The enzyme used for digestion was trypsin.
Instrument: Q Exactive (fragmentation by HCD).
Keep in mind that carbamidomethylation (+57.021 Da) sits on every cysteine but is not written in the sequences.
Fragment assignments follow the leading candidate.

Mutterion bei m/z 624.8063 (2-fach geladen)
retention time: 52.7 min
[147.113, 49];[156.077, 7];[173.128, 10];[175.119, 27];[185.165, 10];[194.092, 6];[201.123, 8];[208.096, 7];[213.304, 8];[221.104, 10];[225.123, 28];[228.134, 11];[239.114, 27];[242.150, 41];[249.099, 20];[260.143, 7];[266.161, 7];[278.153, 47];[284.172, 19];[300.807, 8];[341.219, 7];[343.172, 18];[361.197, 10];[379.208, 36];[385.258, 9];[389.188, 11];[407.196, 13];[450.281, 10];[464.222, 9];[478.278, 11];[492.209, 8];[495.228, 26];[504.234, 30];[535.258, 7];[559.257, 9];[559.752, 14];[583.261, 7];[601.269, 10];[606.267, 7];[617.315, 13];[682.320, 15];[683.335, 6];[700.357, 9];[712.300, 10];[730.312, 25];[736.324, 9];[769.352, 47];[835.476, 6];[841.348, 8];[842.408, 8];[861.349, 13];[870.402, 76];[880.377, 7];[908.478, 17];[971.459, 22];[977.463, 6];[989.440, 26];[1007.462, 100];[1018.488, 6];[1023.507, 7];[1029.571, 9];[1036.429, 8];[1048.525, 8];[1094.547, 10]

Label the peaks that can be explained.
- y1, 147.113
- HT-H2O internal, 221.104
- b2-NH3, 225.123
- HT internal, 239.114
- b2, 242.150
- y2-H2O, 260.143
- y2, 278.153
- b3-H2O, 361.197
- b3, 379.208
- y3-H2O, 389.188
- y3, 407.196
- SFQE internal, 492.209
- y8-H2O^2+, 495.228
- y8^2+, 504.234
- y4, 535.258
- y9-H2O^2+, 559.257
- y9-NH3^2+, 559.752
- y5, 682.320
- y6, 769.352
- b7, 842.408
- y7, 870.402
- b8, 971.459
- y8-H2O, 989.440
- y8, 1007.462

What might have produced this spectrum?
1. IQHTSFQEMK	high

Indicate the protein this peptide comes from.
Sulfotransferase 1E1 (Sult1e1, P52844), residues 224 to 233; it is shared, with other genes numbering 1.

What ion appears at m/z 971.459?
m/z 971.459 represents b8, namely the first 8 residues (IQHTSFQE), charge 1+.